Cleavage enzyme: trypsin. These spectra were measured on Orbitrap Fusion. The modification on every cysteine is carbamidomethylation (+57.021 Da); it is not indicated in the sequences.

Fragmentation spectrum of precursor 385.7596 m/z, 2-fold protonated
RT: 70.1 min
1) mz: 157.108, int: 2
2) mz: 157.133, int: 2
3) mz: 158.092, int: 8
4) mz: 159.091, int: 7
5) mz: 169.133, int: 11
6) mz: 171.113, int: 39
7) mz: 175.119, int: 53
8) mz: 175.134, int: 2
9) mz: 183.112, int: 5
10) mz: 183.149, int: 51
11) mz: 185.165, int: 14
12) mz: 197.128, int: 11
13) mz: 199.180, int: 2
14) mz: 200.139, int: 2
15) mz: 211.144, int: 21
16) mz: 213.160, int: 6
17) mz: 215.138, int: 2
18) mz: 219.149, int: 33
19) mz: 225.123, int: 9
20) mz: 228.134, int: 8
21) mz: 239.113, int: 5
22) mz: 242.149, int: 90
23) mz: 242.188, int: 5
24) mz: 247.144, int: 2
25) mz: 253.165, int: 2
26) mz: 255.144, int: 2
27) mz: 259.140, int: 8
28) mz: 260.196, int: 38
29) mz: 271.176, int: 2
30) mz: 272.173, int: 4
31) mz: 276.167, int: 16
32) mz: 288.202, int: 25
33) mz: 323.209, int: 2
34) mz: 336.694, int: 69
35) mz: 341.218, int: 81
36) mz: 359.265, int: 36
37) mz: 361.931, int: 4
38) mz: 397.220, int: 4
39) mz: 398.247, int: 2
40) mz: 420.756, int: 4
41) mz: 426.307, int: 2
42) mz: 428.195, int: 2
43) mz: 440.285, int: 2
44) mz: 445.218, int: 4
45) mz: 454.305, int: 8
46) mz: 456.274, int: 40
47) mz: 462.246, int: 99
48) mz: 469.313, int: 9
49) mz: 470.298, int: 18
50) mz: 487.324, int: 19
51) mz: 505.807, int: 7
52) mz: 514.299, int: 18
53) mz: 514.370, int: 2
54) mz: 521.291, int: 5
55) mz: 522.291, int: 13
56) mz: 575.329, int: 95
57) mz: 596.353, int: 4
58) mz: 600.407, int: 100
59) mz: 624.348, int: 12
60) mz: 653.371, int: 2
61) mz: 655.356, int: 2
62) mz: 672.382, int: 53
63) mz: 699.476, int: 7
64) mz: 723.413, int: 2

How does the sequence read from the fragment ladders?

Converting the precursor at m/z 385.7596 (2+) to neutral mass gives 769.505 Da.

y series, C-terminal residue first, counted from water plus a proton (19.018):
y2 260.196: +241.178 = a gap (could be K + L/I, in either order)
y3 359.265: +99.069 = V
y4 487.324: +128.059 = Q
y5 600.407: +113.083 = L/I
y6 699.476: +99.069 = V
MH+ - last y ion: 71.04 = A

These steps get as far as AVLQV<gap 241.178>, leaving the gaps open. Each L may be isoleucine.

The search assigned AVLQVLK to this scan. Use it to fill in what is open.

Gap 241.178 -> LK (241.179)
Peptide mass: 769.506 Da (calculated).

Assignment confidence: high
Assignments: 171.113 b2; 242.188 y2-H2O; 260.196 y2; 341.218 internal VLQ; 359.265 y3; 440.285 internal VLQV; 454.305 internal LQVL; 469.313 y4-H2O; 470.298 y4-NH3; 487.324 y4; 600.407 y5; 699.476 y6